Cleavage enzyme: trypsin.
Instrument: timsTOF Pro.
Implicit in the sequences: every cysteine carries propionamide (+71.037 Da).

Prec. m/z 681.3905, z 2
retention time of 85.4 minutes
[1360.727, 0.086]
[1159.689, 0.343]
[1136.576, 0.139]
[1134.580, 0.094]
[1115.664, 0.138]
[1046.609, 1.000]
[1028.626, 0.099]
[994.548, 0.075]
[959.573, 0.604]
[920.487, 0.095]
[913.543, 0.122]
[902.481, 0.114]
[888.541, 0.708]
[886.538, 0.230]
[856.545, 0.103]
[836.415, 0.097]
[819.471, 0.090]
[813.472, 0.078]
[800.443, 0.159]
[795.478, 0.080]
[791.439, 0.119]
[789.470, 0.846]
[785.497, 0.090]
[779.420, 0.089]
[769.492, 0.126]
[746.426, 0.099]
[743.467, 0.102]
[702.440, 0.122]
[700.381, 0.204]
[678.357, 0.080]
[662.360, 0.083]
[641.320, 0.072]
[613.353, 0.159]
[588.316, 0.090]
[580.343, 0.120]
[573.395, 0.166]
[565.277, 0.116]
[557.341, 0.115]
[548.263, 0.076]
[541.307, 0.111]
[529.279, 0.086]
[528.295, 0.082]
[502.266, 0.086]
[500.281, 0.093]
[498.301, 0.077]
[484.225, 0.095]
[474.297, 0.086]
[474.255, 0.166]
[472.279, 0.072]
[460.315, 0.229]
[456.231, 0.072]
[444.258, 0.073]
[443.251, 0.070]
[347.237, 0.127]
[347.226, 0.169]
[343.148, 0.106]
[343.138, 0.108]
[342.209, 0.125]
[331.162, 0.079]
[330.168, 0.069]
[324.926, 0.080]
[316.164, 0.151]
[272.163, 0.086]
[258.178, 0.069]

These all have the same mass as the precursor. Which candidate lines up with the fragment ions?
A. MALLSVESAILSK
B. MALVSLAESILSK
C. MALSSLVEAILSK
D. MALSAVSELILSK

Chosen: D (MALSAVSELILSK). Matches (b and y ions) = 7 for A, 8 for B, 8 for C and 12 for D.

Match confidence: 99%
Labelled peaks: y3 at 347.226, y4 at 460.315, y5 at 573.395, y6 at 702.440, y7 at 789.470, y8 at 888.541, y9 at 959.573, y10 at 1046.609, y11 at 1159.689, y11++ at 580.343, b3 at 316.164, b9 at 902.481, b5-H2O at 456.231, int(SEL) at 330.168, int(SELI) at 443.251